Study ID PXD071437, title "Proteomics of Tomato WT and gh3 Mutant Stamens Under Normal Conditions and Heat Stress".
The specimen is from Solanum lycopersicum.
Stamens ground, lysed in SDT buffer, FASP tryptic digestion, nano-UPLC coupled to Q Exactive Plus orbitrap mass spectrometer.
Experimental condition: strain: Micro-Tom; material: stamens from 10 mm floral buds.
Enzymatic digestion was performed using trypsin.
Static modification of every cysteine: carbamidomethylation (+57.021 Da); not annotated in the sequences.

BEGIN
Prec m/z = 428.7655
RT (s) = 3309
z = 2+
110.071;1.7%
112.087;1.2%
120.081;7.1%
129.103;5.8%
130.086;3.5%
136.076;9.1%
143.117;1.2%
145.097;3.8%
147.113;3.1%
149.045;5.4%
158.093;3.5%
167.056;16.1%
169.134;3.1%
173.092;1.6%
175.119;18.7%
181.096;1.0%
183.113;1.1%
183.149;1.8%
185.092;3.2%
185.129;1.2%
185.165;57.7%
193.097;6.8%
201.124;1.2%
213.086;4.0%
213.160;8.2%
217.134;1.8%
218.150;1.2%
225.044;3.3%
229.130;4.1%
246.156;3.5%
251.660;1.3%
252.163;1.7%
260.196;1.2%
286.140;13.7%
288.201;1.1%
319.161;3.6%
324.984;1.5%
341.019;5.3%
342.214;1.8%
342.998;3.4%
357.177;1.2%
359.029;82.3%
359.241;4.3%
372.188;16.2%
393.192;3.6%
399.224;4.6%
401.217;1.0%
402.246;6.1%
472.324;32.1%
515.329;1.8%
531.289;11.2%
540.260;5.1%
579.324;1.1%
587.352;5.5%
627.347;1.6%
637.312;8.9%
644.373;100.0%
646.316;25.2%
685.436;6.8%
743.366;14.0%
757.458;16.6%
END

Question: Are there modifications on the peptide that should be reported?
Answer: The answer is no.

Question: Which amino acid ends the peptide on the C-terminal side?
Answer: Arginine, symbol R.

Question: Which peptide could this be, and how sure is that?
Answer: VIGDLIAR (confidence 99%)

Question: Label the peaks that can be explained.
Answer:
| m/z | ion |
|---|---|
| 112.087 | immonium R-NH3 |
| 158.093 | y1-NH3 |
| 175.119 | y1 |
| 185.129 | IA internal |
| 185.165 | a2 |
| 213.160 | b2 |
| 229.130 | y2-NH3 |
| 246.156 | y2 |
| 286.140 | IGD internal |
| 342.214 | y3-NH3 |
| 359.241 | y3 |
| 399.224 | IGDL internal |
| 472.324 | y4 |
| 587.352 | y5 |
| 627.347 | y6-NH3 |
| 644.373 | y6 |
| 757.458 | y7 |

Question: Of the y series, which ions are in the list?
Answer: y1, y2, y3, y4, y5, y6 and y7.

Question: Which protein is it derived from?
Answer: Chaperonin CPN60-2, mitochondrial (LOC101250927, A0A3Q7I956), residues 188 to 195.

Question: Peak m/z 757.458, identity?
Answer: At m/z 757.458 the ion is y7, which denotes the last 7 residues (IGDLIAR), charge 1+.

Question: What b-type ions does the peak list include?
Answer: b2.